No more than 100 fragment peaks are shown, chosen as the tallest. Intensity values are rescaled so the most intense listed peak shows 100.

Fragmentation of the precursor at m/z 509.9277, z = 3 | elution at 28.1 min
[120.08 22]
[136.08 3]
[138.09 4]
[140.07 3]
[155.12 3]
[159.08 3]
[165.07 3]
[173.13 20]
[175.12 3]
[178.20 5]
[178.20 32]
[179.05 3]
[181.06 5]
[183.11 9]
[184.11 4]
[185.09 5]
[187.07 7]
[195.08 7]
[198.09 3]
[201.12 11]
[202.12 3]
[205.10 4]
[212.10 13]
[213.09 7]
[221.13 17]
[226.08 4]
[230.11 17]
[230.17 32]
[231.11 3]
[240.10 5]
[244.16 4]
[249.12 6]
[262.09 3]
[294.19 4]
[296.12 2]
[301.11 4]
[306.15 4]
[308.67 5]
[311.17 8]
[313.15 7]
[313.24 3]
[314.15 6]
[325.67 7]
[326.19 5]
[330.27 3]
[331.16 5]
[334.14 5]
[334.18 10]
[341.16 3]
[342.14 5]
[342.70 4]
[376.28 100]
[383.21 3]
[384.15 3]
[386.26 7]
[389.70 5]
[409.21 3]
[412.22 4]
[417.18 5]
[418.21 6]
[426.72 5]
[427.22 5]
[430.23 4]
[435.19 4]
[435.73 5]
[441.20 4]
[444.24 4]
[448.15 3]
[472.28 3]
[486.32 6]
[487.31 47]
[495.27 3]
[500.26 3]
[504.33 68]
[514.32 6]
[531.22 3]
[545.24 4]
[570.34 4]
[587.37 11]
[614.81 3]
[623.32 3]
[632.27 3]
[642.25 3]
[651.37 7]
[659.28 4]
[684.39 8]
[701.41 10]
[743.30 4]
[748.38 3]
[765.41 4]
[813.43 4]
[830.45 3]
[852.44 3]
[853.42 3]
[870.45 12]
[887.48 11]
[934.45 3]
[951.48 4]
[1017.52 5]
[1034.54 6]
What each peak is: 376.28 y1, 504.33 y2, 651.37 y3, 326.19 y3(2+), 765.41 y4, 383.21 y4(2+), 951.48 y6, 201.12 b2, 430.23 b4, 486.32 y2-H2O, 487.31 y2-NH3, 244.16 y2-NH3(2+), 587.37 y3-CH4SO, 294.19 y3-CH4SO(2+), 701.41 y4-CH4SO, 748.38 y4-NH3, 830.45 y5-CH4SO, 887.48 y6-CH4SO, 934.45 y6-NH3, 1034.54 y7-CH4SO, 183.11 b2-H2O, 311.17 b3-H2O, 412.22 b4-H2O, 173.13 a2, 159.08 int GE-CO, 187.07 int GE, 202.12 int TQ-CO, 205.10 int FG, 212.10 int TQ-H2O, 221.13 int TF-CO, 230.11 int TQ, 231.11 int TF-H2O, 249.12 int TF, 262.09 int NM(ox), 301.11 int GEN, 306.15 int TFG, 313.15 int TQT-H2O, 331.16 int TQT, 334.14 int FGE, 435.19 int TFGE, 448.15 int GENM(ox), 120.08 Imm-F, 230.17 cleaved tag
Candidates, best first:
1. VTQTFGENM(ox)QK(tmt) (99%)
PTMs: oxidation on M9 and a TMT 6/10/11-plex tag on K11; Molecular formula: C62[13C]4H107N16[15N]O22S; Calculated mass: 1526.7602 Da; Precursor mass error: +0.7 ppm; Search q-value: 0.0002; Source protein: Apolipoprotein A-IV (Apoa4, P06728); Location: 120-130; Order not shown by the fragments: V1-T2, Q3-T4, G6-E7

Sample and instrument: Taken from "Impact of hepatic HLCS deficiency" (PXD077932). The sample analysed here came from Mus musculus. Conditions of this sample: run type: fraction series; material: liver; genotype: Hlcs floxed; time: 24 h fasted; tmt mix: eGFP-injected control and iCre-injected Hlcs liver knockout; fraction: 12. Digested with trypsin. Acquired on Orbitrap Fusion Lumos with HCD.